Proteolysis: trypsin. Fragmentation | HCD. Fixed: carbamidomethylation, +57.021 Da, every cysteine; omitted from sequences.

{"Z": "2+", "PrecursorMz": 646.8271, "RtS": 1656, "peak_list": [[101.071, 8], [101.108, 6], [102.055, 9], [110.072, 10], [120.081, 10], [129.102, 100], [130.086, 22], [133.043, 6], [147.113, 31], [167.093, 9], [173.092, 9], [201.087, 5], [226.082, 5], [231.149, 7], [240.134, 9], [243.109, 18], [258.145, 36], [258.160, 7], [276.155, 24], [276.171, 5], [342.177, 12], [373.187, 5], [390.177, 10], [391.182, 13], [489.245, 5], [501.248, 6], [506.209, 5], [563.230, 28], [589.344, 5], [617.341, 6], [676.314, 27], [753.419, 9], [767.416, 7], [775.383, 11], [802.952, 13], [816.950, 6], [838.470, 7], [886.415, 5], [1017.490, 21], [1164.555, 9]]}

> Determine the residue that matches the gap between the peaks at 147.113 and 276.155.
Spacing 129.042 -> glutamate (E), residue mass 129.043.

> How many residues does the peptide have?
11 amino acid residues.

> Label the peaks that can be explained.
[(101.071, "imm. Q"), (101.108, "a1"), (102.055, "imm. E"), (120.081, "imm. F"), (129.102, "y1-H2O"), (130.086, "y1-NH3"), (147.113, "y1"), (243.109, "int NQ"), (258.145, "y2-H2O"), (258.160, "b2-H2O"), (276.155, "y2"), (276.171, "b2"), (342.177, "int NQV"), (373.187, "b3-NH3"), (390.177, "int FNQ"), (391.182, "y3"), (489.245, "int FNQV"), (501.248, "b4-NH3"), (506.209, "y4"), (563.230, "y5"), (589.344, "a5"), (617.341, "b5"), (676.314, "y6"), (775.383, "y7"), (886.415, "y8-NH3"), (1164.555, "y10")]

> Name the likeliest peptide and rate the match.
- KFNQVLGDDEK [firm]

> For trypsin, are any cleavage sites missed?
The sequence shows 1: after K1.

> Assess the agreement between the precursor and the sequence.
From the calculated m/z, 646.8277, an error of -0.9 ppm follows.

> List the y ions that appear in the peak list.
y1, y2, y3, y4, y5, y6, y7 and y10.